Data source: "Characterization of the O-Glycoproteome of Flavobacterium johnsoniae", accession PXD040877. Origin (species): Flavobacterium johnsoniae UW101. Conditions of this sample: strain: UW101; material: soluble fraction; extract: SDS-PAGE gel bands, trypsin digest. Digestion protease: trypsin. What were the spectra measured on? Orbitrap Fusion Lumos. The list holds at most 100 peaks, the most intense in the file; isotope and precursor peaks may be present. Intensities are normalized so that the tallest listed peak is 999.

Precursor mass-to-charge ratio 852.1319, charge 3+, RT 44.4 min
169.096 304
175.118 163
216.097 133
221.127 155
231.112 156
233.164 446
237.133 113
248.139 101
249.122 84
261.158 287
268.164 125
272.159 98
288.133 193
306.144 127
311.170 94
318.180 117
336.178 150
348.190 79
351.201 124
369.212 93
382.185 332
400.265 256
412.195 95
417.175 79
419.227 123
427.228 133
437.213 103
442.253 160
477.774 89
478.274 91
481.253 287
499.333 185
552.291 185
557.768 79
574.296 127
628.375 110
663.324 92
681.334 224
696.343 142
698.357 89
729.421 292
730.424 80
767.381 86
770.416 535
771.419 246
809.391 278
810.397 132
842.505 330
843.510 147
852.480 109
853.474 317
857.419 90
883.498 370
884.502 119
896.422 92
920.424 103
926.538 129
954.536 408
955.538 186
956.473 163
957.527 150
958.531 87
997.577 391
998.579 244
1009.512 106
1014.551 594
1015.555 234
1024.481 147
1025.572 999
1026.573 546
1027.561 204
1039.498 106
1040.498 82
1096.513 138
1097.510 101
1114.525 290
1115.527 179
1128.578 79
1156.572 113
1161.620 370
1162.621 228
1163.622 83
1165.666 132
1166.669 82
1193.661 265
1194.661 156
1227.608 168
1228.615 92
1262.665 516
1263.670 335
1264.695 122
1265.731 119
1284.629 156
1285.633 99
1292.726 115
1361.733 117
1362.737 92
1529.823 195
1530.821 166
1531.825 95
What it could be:
* (ac)-RLDFPVLAAPAVTFGDITEVPKR - fair
Interpreted peaks:
y1	175.118
y3	400.265
y4	499.333
y5	628.375
y6	729.421
y7	842.505
y8	957.527
y9	1014.551
y10	1161.620
y11	1262.665
y12	1361.733
y14	1529.823
b3	427.228
b4	574.296
b5^2+	336.178
b6	770.416
b7	883.498
b7^2+	442.253
b8	954.536
b8^2+	477.774
b9	1025.572
b11	1193.661
b12	1292.726
a8	926.538
a9	997.577
a11	1165.666
internal-AP	169.096
internal-TF-28	221.127
internal-TF-18	231.112
internal-TF	249.122
internal-PAV	268.164
internal-AVT	272.159
internal-TFG-18	288.133
internal-TFG	306.144
internal-AAPA	311.170
internal-VTF	348.190
internal-PAVT	369.212
internal-AVTF	419.227
b8^2+ iso1	478.274
y6 iso1	730.424
b6 iso1	771.419
y7 iso1	843.510
b7 iso1	884.502
b8 iso1	955.538
y8 iso1	958.531
a9 iso1	998.579
y9 iso1	1015.555
b9 iso1	1026.573
y10 iso1	1162.621
y10 iso2	1163.622
a11 iso1	1166.669
b11 iso1	1194.661
y11 iso1	1263.670
y12 iso1	1362.737
y14 iso1	1530.821
y14 iso2	1531.825